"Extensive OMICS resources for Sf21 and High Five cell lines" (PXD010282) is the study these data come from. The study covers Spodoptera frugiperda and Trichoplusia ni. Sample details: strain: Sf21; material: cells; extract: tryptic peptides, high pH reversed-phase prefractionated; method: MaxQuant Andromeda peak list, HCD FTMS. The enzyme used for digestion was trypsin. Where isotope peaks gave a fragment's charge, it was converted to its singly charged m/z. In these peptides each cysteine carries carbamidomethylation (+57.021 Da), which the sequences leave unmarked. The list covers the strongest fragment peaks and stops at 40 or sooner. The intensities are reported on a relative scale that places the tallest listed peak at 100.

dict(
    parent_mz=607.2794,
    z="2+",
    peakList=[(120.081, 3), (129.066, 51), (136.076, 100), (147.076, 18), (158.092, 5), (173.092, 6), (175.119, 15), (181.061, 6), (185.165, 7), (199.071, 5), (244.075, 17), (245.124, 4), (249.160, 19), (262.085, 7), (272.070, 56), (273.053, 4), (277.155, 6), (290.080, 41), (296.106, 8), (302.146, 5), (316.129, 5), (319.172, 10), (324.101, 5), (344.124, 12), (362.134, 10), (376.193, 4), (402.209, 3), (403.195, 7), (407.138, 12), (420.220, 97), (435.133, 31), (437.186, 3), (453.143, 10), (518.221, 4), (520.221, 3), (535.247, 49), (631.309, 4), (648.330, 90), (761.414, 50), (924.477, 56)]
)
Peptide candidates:
- ECYILDTGSR [near certain]
Modified residues: only the fixed ones; Chemical formula: C50H80N14O19S; Calculated mass: 1212.5445 Da; Cleavages seen: 7 of 9; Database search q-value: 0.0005; Residues the ladder does not order: E1-C2, G8-S9
Identified fragments: imm(Y) = 136.076; y1-17 = 158.092; y1 = 175.119; y2-17 = 245.124; int(YI-28) = 249.160; a2 = 262.085; b2-18 = 272.070; int(YI) = 277.155; b2 = 290.080; int(CY-28) = 296.106; y3-17 = 302.146; y3 = 319.172; int(CY) = 324.101; y4-18 = 402.209; y4-17 = 403.195; y4 = 420.220; b3-18 = 435.133; int(CYI) = 437.186; b3 = 453.143; y5-17 = 518.221; y5 = 535.247; y6-17 = 631.309; y6 = 648.330; y7 = 761.414; y8 = 924.477